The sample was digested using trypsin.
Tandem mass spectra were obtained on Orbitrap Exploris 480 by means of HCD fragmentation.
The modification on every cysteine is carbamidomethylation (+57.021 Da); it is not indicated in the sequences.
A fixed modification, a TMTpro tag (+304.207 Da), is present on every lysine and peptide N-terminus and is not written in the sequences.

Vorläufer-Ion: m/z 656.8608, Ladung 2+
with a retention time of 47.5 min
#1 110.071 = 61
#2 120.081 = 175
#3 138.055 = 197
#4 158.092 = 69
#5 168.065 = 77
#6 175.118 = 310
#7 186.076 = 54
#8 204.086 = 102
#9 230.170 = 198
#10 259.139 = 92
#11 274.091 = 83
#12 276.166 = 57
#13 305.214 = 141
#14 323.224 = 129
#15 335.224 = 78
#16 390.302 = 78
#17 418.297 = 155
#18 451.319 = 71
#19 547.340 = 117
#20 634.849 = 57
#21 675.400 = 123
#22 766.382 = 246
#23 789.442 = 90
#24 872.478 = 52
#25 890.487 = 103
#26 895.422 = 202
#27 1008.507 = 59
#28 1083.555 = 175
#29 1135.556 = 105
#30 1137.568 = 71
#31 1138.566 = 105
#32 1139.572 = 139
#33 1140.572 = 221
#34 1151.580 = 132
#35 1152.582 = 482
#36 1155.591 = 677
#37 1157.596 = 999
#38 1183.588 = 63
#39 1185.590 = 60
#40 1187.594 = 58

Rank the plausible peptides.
{"IQ(+0.98)QNTFTR": "confident, 99%"}

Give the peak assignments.
y1 175.118, y2 276.166, y6 766.382, y7 895.422, b1 418.297, b2 547.340, b3 675.400, b4 789.442, b5 890.487, y1-NH3 158.092, y2-NH3 259.139, b5-H2O 872.478, a1 390.302, immonium F 120.081, cleaved tag 305.214